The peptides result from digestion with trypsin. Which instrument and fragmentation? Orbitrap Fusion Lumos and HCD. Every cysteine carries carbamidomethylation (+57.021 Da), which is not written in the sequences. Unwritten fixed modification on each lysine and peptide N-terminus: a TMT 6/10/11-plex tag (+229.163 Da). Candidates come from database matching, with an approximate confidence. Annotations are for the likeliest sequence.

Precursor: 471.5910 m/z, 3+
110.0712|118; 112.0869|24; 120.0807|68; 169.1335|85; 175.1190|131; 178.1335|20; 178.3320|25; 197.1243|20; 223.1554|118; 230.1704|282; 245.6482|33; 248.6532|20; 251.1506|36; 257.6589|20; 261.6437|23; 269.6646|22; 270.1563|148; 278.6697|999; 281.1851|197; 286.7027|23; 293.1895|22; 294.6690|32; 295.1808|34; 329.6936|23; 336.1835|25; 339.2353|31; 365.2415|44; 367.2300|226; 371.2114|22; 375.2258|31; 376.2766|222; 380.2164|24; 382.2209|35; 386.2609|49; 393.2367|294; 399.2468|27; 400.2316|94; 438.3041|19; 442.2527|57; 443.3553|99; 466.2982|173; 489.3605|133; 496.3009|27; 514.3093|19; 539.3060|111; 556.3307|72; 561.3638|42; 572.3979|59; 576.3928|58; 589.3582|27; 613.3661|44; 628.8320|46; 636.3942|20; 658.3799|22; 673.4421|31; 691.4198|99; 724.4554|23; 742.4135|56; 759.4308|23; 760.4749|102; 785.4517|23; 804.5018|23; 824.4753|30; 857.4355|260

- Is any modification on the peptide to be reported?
  No modification to report.

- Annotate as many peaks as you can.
  y1+ +R at 175.1190 | y4+ +PQR at 556.3307 | y4++ at 278.6697 | y5++ +D at 336.1835 | b1+ +H at 367.2300 | b2+ +V at 466.2982 | b3+ +F at 613.3661 | b4+ +E at 742.4135 | b5+ +D at 857.4355 | y3-NH3+ at 442.2527 | y4-NH3+ at 539.3060 | y4-NH3++ at 270.1563 | a1+ at 339.2353 | a2+ at 438.3041 | int. PQR at 382.2209 | imm(H) at 110.0712 | imm(R-NH3) at 112.0869 | imm(F) at 120.0807 | tag ion at 230.1704

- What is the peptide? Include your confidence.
  HVFEDPQRR
Probability correct: 99%

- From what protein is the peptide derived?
  Retrotransposon-derived protein PEG10 (PEG10, Q86TG7), residues 156 to 164.

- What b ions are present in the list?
  b1, b2, b3, b4 and b5.